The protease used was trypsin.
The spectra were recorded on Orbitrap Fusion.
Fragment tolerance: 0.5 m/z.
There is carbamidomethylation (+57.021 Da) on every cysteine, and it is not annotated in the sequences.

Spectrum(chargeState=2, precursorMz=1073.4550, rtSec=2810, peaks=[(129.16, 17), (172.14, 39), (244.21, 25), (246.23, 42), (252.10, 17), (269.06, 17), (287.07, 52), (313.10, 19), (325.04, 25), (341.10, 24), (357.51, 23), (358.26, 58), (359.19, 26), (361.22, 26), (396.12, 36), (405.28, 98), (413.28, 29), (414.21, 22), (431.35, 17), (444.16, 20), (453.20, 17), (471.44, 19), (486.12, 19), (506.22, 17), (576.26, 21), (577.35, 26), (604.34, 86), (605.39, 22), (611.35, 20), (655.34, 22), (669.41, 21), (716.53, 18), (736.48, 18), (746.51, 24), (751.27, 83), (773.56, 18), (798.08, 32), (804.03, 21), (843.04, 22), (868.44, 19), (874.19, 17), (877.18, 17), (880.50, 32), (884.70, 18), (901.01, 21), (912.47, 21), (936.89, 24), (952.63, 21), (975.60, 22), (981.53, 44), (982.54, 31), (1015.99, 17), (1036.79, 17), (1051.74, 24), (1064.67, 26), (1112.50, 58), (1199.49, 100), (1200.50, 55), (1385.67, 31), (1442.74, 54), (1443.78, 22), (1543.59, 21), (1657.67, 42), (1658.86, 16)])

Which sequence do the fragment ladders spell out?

At charge 2+, a precursor m/z of 1073.4550 gives a neutral mass of 2144.895 Da.

y series, reading in from the C-terminus, initial value water plus a proton (19.018):
y2 246.23: +227.21 = tentatively A + R, or K/Q + V, or L/I + N, order unknown
y3 361.22: +114.99 = D
y5 604.34: +243.12 = tentatively D + K/Q, or E + N, or G + W, or R + S, order unknown
y6 751.27: +146.93 = F
y7 880.50: +129.23 = E
y8 981.53: +101.03 = T
y9 1112.50: +130.97 = M
y10 1199.49: +86.99 = S
y11 1385.67: +186.18 = W
y12 1442.74: +57.07 = G
y13 1543.59: +100.85 = T
y? 1657.67: +114.08 = maybe N, or G + G
From the last y ion to the intact peptide (MH+): 488.23 = a stretch of undetermined residues

Reading the b ions from the N-terminus, with a proton (1.007) as the start:
b2 172.14: +171.13 = tentatively G + N, order unknown
b3 287.07: +114.93 = D
b4 358.26: +71.19 = A

Between the cleavages of b 358.26 and y 1657.67, by the precursor mass: 130.98 = M

From these steps alone: [171.13]DAM[114.08]TGWSMTEF[243.12]D[227.21].

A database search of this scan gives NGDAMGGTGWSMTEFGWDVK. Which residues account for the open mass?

171.13 = NG (calculated 171.064)
114.08 = GG (calculated 114.043)
243.12 = GW (calculated 243.101)
227.21 = VK (calculated 227.163)
Whole peptide: calculated 2144.893 Da, measured 2144.895.

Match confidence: firm, 99%
Annotation: [(1199.49, "y10"), (604.34, "y5"), (751.27, "y6"), (358.26, "b4"), (1112.50, "y9"), (1200.50, "y10 isotope"), (1442.74, "y12"), (287.07, "b3"), (981.53, "y8"), (1657.67, "y15"), (246.23, "y2"), (172.14, "b2"), (880.50, "y7"), (1385.67, "y11"), (982.54, "y8 isotope"), (361.22, "y3"), (1064.67, "parent-18^2"), (341.10, "b4-17"), (1443.78, "y12 isotope"), (605.39, "y5 isotope"), (1543.59, "y13"), (129.16, "y1-18"), (269.06, "b3-18"), (1658.86, "y15 isotope")]